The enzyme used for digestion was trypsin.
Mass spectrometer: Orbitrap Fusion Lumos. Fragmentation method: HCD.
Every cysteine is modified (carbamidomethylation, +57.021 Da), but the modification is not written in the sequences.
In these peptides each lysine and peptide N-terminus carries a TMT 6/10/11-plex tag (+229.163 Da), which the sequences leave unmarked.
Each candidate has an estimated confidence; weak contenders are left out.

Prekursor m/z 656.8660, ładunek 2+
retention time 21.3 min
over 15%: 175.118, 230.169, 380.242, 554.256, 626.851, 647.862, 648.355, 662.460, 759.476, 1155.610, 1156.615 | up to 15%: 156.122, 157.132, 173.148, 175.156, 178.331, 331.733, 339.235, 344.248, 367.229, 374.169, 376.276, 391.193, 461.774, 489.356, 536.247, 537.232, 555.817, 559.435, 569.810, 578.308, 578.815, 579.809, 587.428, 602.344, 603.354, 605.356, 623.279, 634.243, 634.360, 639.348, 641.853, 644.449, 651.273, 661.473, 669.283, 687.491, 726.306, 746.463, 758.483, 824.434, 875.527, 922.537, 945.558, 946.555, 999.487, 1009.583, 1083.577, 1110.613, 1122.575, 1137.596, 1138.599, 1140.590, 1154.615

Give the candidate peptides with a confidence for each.
KGN(deam)YSER - very strong

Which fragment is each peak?
- y1, 175.118
- y3, 391.193
- y4, 554.256
- y5, 669.283
- y6, 726.306
- b1, 587.428
- b2, 644.449
- b3, 759.476
- b4, 922.537
- b4^2, 461.774
- b6^2, 569.810
- y3-17, 374.169
- y4-18, 536.247
- y4-17, 537.232
- y5-18, 651.273
- a1, 559.435
- prec-18^2, 647.862
- prec-17^2, 648.355
- cleaved tag, 230.169

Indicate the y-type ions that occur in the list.
y1, y3, y4, y5 and y6.

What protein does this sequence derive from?
Histone H2A type 1-B/E (H2AC4, P04908), residues 37 to 43; the same sequence is also encoded elsewhere (other genes: 2).

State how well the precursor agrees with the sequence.
Using the theoretical m/z of 656.8667, one obtains an error of -1.1 ppm.